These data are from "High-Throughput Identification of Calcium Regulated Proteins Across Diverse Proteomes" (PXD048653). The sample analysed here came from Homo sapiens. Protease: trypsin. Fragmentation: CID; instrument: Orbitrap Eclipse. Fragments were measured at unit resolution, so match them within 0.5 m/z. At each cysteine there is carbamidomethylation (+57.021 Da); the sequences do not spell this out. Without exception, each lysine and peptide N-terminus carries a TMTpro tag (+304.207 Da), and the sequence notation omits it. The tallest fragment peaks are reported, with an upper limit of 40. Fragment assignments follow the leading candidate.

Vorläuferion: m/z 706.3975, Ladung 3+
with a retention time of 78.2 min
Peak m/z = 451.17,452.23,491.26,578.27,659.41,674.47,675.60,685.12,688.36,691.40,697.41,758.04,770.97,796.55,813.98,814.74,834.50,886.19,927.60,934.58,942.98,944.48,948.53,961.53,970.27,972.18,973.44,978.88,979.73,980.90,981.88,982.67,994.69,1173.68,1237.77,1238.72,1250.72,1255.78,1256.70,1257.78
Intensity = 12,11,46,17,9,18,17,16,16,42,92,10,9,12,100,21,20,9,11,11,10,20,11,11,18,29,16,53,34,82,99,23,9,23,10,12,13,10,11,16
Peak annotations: 813.98 is y(15) 2+, 491.26 is b(2), 691.40 is b(4), 972.18 is b(16) 2+, 1173.68 is y(11), 944.48 is b(6), 834.50 is b(13) 2+, 578.27 is y(5) or b(3), 948.53 is y(9), 934.58 is b(15)-H2O 2+, 659.41 is y(6)-H2O
Peptide candidates: {"ADSLPRPQGITVQFAGR": 0.90}
Chemical formula: C87[13C]7H154N26[15N]2O27; Calculated mass: 2116.1714 Da; Precursor error: -0.3 ppm; Bonds covered: 6 of 16; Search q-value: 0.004; Source protein: Proline and serine-rich protein 2 (PROSER2, Q86WR7); Residues: 398-414; Organism: Homo sapiens